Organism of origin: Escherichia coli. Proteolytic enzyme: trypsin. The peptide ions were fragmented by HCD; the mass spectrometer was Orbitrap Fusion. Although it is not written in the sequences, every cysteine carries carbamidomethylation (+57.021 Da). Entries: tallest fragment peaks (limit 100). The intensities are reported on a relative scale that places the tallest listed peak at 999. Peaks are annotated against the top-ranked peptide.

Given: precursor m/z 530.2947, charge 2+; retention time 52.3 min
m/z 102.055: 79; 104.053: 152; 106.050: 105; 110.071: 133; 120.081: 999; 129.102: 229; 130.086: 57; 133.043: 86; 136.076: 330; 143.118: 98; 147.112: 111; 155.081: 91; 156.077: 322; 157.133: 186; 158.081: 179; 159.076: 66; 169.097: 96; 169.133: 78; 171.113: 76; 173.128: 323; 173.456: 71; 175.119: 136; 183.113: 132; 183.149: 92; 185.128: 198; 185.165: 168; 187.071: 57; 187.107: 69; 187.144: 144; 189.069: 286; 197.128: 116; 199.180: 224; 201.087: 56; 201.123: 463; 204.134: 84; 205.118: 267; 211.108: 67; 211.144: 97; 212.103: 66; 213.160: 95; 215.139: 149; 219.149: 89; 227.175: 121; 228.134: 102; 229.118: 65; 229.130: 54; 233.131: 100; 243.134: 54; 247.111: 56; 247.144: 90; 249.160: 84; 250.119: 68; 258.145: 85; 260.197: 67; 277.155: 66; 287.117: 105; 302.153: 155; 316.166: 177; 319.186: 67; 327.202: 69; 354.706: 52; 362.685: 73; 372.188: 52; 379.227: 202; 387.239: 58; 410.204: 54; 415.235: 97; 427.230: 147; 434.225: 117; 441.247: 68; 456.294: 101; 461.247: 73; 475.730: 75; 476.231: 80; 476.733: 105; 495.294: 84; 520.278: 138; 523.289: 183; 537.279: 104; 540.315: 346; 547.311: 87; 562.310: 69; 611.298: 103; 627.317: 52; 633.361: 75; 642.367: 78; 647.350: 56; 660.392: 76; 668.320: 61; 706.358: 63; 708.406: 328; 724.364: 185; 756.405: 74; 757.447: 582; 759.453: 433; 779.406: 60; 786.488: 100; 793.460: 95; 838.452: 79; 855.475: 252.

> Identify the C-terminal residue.
S, that is, serine.

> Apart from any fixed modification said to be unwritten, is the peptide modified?
Negative.

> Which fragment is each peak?
y1 +S 106.050, y2 +V 205.118, y5 +PAF 520.278, b2 +IA 185.128, b4 +AA 327.202, b5 +N 441.247, b6 +V 540.315, b8 +PA 708.406, b9 +F 855.475, y2-H2O 187.107, b6-NH3 523.289, b9-NH3 838.452, a2 157.133, int PAF 316.166, int VPAF 415.235, F immonium 120.081

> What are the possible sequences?
- IAAANVPAFVS: very strong

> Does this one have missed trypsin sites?
Zero missed sites.

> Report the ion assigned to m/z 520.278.
m/z 520.278 is due to y5, that is, the last 5 residues (PAFVS), charge 1+.

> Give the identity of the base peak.
The m/z 120.081 peak is F immonium, meaning the immonium ion of phenylalanine.

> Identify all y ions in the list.
y1, y2 and y5.